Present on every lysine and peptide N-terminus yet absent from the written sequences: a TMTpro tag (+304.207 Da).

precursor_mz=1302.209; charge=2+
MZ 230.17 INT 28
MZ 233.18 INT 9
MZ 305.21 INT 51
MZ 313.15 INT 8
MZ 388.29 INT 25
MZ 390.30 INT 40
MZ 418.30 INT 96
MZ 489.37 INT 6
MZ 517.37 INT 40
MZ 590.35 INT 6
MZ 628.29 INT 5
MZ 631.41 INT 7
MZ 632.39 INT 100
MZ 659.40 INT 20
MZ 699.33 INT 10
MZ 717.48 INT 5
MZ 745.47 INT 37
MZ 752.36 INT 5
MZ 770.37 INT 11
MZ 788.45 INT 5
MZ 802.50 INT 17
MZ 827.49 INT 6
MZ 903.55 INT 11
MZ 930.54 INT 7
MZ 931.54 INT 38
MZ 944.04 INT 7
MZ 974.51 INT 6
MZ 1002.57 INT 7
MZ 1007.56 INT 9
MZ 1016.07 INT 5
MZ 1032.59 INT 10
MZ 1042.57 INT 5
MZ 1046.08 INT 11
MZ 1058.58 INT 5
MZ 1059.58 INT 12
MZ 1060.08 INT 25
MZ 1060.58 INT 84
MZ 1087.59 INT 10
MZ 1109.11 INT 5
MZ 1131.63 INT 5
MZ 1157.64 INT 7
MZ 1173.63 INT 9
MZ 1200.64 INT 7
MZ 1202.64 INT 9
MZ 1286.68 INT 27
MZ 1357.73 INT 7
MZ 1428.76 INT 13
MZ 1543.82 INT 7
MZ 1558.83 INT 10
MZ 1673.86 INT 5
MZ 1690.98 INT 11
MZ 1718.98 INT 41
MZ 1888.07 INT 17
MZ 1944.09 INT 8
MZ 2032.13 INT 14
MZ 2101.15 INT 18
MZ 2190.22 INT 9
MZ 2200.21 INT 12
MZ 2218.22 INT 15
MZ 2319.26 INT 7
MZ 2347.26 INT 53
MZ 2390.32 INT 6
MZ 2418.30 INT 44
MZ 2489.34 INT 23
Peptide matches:
1. IVDLGEEPEKPAGSSVEAAP [confident]
Mods: only the fixed ones
Monoisotopic mass: 2602.3987 Da
Matched intensity: 68%
Taxon: Mus musculus
Observed mass: 2602.403 Da
Order not fixed by the main ion series: P11-A12, A18-P20
Peak assignments: 1543.82 (y(13)) | 418.30 (b(1)) | 517.37 (b(2)) | 632.39 (b(3)) | 745.47 (b(4)) | 802.50 (b(5)) | 931.54 (b(6)) | 1060.58 (b(7)) | 1157.64 (b(8)) | 1286.68 (b(9)) | 1718.98 (b(10)) | 944.04 (b(12)++) | 1944.09 (b(13)) | 1016.07 (b(14)++) | 1059.58 (b(15)++) | 1109.11 (b(16)++) | 1173.63 (b(17)++) | 699.33 (y(8)-H2O) | 770.37 (y(9)-H2O) | 1428.76 (y(12)-H2O) | 1042.57 (b(7)-H2O) | 1007.56 (b(14)-NH3++) | 2200.21 (b(16)-NH3) | 1200.64 (b(18)-NH3++) | 390.30 (a(1)) | 489.37 (a(2)) | 717.48 (a(4)) | 903.55 (a(6)) | 1032.59 (a(7)) | 1690.98 (a(10)) | 313.15 (PAGS internal) | 659.40 (PEK internal) | 827.49 (PEKPA internal) | 305.21 (tag ion) | 1060.08 (b(15)++ isotope)

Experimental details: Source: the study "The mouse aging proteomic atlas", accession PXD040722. organism=Mus musculus. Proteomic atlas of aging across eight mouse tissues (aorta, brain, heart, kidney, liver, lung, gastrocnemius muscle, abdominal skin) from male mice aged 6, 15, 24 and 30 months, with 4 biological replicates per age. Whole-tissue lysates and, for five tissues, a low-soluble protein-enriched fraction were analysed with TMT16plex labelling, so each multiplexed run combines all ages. Cleaved with trypsin. Data were collected on Orbitrap Fusion Lumos.